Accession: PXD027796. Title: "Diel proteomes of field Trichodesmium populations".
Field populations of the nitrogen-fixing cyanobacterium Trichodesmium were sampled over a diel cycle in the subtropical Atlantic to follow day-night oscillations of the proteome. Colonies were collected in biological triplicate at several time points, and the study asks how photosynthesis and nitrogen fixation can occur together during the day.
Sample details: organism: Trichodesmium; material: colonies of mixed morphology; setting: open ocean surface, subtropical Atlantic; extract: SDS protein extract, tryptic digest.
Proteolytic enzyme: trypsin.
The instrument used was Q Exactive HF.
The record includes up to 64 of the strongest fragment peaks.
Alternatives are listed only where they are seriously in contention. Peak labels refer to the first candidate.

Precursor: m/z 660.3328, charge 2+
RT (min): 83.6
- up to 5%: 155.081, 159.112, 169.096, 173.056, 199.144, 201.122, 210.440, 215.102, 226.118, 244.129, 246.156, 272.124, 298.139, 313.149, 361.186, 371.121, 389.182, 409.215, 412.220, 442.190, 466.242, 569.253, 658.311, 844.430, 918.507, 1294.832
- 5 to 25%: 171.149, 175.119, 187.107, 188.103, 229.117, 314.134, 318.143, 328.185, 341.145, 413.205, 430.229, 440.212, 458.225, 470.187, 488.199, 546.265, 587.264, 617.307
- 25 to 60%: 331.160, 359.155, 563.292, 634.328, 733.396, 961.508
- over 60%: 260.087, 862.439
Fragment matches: y1 175.119, y2 246.156, y3 409.215, y4 466.242, y5 563.292, y6 634.328, y7 733.396, y9 961.508, b3 260.087, b4 359.155, b6 587.264, y5-17 546.265, y6-17 617.307, b4-18 341.145, b6-18 569.253, a4 331.160, int. PG 155.081, int. AP 169.096, int. GD 173.056, int. DV-28 187.107, int. LD-28 201.122, int. DV 215.102, int. APG 226.118, int. LD 229.117, int. GDV 272.124, int. PGY 318.143, int. DVL 328.185, int. APGY 389.182
Best match: SGDVLDVAPGYAR
Match probability: 0.75